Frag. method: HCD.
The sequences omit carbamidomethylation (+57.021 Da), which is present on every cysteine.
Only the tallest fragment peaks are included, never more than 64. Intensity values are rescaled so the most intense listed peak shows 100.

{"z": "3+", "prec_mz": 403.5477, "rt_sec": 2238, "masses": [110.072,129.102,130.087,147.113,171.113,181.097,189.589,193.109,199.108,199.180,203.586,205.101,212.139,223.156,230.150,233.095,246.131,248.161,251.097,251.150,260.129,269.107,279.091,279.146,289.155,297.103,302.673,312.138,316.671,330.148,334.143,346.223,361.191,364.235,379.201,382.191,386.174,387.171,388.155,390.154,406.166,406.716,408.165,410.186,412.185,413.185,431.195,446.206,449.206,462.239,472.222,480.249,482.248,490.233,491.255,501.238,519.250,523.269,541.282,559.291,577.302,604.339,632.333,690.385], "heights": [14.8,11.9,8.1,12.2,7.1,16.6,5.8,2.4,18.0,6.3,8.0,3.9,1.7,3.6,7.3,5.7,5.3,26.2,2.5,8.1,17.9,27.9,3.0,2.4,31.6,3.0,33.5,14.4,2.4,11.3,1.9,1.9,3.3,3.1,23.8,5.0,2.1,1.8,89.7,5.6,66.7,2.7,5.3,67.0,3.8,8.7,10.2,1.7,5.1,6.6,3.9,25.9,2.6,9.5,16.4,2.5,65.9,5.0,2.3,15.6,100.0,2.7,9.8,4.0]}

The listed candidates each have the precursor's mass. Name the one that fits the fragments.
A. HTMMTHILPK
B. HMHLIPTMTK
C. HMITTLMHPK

B

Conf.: high, 99%
Annotation: 110.072 = H immonium, 129.102 = y1-18, 130.087 = y1-17, 147.113 = y1, 171.113 = internal PT-28, 181.097 = y3-18^2, 199.108 = internal PT, 203.586 = b3^2, 205.101 = internal TM-28, 223.156 = internal HL-28, 230.150 = y2-18, 233.095 = internal TM, 248.161 = y2, 251.097 = b2-18, 251.150 = internal HL, 260.129 = b4^2, 269.107 = b2, 289.155 = y5^2, 312.138 = internal PTM-18, 316.671 = b5^2, 330.148 = internal PTM, 334.143 = internal TMT, 361.191 = y3-18, 364.235 = internal HLI, 379.201 = y3, 382.191 = internal MHL, 388.155 = b3-18, 406.166 = b3, 406.716 = b7-18^2, 431.195 = internal PTMT, 462.239 = y4-18, 480.249 = y4, 491.255 = a4, 501.238 = b4-18, 519.250 = b4, 559.291 = y5-18, 577.302 = y5, 604.339 = a5, 632.333 = b5, 690.385 = y6